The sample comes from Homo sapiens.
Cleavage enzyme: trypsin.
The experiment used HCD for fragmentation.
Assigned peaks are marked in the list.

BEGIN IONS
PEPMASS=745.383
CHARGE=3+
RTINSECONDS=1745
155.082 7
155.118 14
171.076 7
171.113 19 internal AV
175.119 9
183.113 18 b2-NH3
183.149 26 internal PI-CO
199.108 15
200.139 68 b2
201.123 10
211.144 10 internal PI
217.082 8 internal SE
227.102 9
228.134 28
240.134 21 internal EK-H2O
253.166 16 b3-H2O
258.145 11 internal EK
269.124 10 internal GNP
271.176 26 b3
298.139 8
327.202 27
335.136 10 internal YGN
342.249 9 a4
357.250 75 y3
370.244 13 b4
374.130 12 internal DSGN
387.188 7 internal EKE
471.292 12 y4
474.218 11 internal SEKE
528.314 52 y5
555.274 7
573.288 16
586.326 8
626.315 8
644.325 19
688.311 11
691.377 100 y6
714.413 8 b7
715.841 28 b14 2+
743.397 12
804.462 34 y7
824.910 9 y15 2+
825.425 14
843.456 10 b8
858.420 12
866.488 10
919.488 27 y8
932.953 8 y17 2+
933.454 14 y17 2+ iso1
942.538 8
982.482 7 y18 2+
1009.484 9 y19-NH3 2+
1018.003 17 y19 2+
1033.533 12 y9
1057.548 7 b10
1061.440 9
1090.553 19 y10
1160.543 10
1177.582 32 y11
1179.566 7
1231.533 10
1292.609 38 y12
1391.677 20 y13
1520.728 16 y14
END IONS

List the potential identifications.
AKAVSEKEVDSGNDIYGNPIK
Probability correct: 0.99
Close rivals: nothing close

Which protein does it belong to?
Metalloproteinase inhibitor 2 (TIMP2, P16035), residues 47 to 67.

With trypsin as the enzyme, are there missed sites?
The enzyme failed to cut after K2 and K7, giving a count of 2.

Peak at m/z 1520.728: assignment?
m/z 1520.728 is due to y14, that is, the last 14 residues (EVDSGNDIYGNPIK), charge 1+.

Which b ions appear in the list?
b2, b3, b4, b7, b8, b10 and b14.